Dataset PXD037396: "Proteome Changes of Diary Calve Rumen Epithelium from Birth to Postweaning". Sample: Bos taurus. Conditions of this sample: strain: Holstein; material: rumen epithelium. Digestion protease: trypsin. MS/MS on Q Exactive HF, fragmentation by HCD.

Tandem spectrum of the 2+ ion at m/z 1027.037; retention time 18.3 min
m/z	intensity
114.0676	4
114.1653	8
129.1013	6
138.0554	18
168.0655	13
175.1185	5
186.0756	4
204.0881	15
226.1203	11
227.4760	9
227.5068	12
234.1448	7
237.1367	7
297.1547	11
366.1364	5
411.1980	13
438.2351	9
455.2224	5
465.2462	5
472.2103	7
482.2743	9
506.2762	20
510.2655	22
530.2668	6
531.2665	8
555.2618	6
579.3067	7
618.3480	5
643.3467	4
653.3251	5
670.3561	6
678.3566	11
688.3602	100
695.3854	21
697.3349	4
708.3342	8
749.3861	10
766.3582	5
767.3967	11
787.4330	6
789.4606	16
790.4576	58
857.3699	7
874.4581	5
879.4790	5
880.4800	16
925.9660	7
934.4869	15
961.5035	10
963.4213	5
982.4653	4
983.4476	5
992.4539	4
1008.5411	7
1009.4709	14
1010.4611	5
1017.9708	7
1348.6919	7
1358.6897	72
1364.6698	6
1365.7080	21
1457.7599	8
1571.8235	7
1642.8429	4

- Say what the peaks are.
  129.1013: y(1)-H2O | 226.1203: internal-PQ | 234.1448: y(2) | 297.1547: internal-PQA | 411.1980: internal-PQAN | 455.2224: internal-PGGSGV | 465.2462: b(5)-NH3 | 482.2743: b(5) | 510.2655: internal-PQANV | 670.3561: y(8)-H2O | 678.3566: b(7)-NH3 | 688.3602: y(8) | 695.3854: b(7) | 787.4330: y(9) | 874.4581: y(10) | 879.4790: b(9) | 925.9660: y(20)-NH3++ | 934.4869: y(20)++ | 961.5035: y(11) | 1348.6919: b(14)-NH3 | 1358.6897: y(15) | 1365.7080: b(14) | 1457.7599: y(16) | 1571.8235: y(17) | 1642.8429: y(18)

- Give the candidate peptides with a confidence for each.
  1) GKPQANVPSNVSSVPGGSGVSK (confident, 99%)

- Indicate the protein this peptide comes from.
  Bucentaur-2 (BCNT2, A0AAF7AHM4), residues 522 to 543 (not unique: other genes encoding it, 1).

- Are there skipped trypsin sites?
  There are none.